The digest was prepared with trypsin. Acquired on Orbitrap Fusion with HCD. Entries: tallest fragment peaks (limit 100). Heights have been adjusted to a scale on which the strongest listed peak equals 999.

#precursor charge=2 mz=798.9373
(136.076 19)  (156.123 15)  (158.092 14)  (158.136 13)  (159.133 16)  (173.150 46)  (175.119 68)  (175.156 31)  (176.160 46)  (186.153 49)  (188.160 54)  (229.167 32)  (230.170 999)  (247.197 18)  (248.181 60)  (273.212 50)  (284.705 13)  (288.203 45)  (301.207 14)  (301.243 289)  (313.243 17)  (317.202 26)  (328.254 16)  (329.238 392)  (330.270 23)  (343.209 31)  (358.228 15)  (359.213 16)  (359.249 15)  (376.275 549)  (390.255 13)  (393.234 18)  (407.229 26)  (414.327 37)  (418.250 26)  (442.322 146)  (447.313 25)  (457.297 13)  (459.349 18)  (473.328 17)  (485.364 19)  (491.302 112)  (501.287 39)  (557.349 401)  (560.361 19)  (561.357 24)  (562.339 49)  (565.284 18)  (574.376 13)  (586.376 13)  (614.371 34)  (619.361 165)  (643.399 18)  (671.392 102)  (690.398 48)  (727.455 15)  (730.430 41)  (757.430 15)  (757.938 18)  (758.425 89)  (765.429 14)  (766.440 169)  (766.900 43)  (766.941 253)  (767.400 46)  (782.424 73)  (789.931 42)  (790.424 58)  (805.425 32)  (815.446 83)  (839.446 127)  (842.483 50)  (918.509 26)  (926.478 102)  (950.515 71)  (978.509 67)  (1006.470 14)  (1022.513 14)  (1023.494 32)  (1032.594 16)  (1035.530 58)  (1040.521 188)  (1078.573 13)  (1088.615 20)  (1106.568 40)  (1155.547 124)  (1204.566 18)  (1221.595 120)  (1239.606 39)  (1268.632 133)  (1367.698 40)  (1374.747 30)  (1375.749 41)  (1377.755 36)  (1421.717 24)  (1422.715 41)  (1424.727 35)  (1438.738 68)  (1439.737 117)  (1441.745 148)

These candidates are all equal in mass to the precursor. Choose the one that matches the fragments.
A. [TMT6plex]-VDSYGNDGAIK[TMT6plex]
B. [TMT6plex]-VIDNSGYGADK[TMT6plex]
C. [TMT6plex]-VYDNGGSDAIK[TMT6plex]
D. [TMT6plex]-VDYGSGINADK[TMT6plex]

The answer is B. b and y ions that find a matching peak: 4 for A, 20 for B, 4 for C and 8 for D.

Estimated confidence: very high
Fragment assignments: 136.076 imm Y, 230.170 intact tag, 301.243 a1, 329.238 b1, 359.249 y1-NH3, 376.275 y1, 414.327 a2, 442.322 b2, 491.302 y2, 557.349 b3, 562.339 y3, 619.361 y4, 643.399 a4, 671.392 b4, 730.430 a5, 758.425 b5, 782.424 y5, 789.931 precursor-H2O++, 790.424 precursor-NH3++, 815.446 b6, 839.446 y6, 926.478 y7, 950.515 a7, 978.509 b7, 1022.513 y8-H2O, 1023.494 y8-NH3, 1035.530 b8, 1040.521 y8, 1078.573 a9, 1106.568 b9, 1155.547 y9, 1204.566 b10-NH3, 1221.595 b10, 1268.632 y10